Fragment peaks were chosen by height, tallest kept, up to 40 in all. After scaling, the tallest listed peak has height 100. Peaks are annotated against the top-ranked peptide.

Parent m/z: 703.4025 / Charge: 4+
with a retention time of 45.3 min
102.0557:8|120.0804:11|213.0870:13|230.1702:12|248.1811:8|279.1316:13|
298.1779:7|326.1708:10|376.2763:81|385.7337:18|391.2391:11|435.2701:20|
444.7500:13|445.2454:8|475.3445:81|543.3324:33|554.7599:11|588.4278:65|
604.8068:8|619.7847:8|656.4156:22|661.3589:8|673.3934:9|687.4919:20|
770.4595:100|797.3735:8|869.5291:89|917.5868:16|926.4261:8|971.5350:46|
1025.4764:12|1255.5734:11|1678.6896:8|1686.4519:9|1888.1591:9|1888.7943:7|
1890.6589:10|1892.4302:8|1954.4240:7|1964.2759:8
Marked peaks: 376.2763 (y1); 475.3445 (y2); 588.4278 (y3); 687.4919 (y4); 917.5868 (y6); 971.5350 (y16++); 543.3324 (b3); 656.4156 (b4); 770.4595 (b5); 869.5291 (b6); 213.0870 (int(PD)); 326.1708 (int(PDI)); 102.0557 (Imm-E); 230.1702 (tag ion)
Potential peptides:
1. (tmt)-AIEINVPDIGADEVEVTEVLVK(tmt) [90%]
Calculated monoisotopic mass: 2809.5730 Da; Error: +2.8 ppm; Bond coverage: 9 of 21; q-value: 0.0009; Neutral mass: 2809.581 Da

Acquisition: A single TMT-labelled proteomics run of an Erwinia sample, apparently testing acquisition settings (Top10 HCD, isolation width 2, stepped collision energy 45, 60 min gradient). The sample was digested using trypsin. Which fragmentation method? HCD.